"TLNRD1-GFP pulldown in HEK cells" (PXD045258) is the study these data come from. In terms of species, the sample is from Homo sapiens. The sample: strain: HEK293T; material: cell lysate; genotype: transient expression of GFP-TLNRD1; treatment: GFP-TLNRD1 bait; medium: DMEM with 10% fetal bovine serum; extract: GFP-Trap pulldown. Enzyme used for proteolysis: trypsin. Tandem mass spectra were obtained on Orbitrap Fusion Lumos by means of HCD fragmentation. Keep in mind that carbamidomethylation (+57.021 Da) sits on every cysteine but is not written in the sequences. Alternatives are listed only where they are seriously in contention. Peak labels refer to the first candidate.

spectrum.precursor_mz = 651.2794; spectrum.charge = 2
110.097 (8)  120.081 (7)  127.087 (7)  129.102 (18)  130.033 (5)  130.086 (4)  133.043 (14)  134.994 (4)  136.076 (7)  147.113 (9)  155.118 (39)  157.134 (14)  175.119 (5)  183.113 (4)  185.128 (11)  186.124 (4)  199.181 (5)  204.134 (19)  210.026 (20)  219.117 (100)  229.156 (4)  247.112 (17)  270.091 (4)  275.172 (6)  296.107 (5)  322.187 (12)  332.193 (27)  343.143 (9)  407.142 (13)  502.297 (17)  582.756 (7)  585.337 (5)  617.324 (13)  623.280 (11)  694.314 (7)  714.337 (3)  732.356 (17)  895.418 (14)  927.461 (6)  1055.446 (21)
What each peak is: [(147.11, "y1"), (204.13, "y2"), (275.17, "y3"), (332.19, "y4"), (502.30, "y6"), (617.32, "y7"), (732.36, "y8"), (895.42, "y9"), (1055.45, "y10"), (247.11, "b2"), (407.14, "b3"), (129.10, "y1-H2O"), (130.09, "y1-NH3"), (186.12, "y2-H2O"), (714.34, "y8-H2O"), (183.11, "b2-CH4SO"), (343.14, "b3-CH4SO"), (219.12, "a2"), (133.04, "Imm-C(cam)"), (136.08, "Imm-Y")]
Best hit: M[Oxidation]VCYDDGLGAGK
Estimated probability: 99%
Could also be: n/a
Molecular formula: C53H84N14O20S2
Calculated mass: 1300.5428 Da
Error: +1.1 ppm
Matched intensity: 65%
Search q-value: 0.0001
Source protein: Integrin beta-1-binding protein 1 (ITGB1BP1, O14713)
Residues: 141-152